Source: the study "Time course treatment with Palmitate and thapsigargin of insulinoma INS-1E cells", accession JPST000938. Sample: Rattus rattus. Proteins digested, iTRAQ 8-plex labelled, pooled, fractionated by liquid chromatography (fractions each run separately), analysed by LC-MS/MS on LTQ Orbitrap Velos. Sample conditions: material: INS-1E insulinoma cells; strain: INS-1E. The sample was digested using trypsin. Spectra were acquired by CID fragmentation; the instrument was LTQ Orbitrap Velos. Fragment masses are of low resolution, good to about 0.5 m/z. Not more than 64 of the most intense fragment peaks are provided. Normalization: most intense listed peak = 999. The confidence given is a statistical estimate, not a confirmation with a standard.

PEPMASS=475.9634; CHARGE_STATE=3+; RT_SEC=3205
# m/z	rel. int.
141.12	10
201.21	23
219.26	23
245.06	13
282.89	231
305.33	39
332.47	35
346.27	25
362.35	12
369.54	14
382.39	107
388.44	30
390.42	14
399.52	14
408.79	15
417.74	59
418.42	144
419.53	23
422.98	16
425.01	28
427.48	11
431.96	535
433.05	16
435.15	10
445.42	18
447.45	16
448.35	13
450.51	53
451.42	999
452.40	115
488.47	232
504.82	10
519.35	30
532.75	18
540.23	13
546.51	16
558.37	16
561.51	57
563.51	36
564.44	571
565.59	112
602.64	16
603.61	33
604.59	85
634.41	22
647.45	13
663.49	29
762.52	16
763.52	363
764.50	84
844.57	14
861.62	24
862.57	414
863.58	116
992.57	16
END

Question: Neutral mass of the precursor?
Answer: 1424.868 Da, calculated as (m/z − 1.00728) × 3.

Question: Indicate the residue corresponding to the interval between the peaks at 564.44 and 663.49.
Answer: The gap comes to 99.05. The residue that fits is valine (V), residue mass 99.07.

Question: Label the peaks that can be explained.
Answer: [(282.89, "y2++"), (332.47, "y3++"), (382.39, "b4++"), (418.42, "b1+"), (419.53, "b1+ iso1"), (431.96, "b5++"), (451.42, "y1+"), (452.40, "y1+ iso1"), (488.47, "b6++"), (519.35, "b2+"), (564.44, "y2+"), (565.59, "y2+ iso1"), (634.41, "b3+"), (663.49, "y3+"), (763.52, "b4+"), (764.50, "b4+ iso1"), (862.57, "b5+"), (863.58, "b5+ iso1")]

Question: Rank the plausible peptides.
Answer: [+304.2054]-ITDEVLK[+304.2054] (prob. 98%)

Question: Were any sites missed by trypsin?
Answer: None were missed.

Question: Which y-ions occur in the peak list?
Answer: y1, y2 and y3.

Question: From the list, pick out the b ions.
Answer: b1, b2, b3, b4, b5 and b6.

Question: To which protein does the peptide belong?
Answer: B-cell lymphoma/leukemia 10 (Bcl10, Q9QYN5, Rattus norvegicus), residues 99 to 105.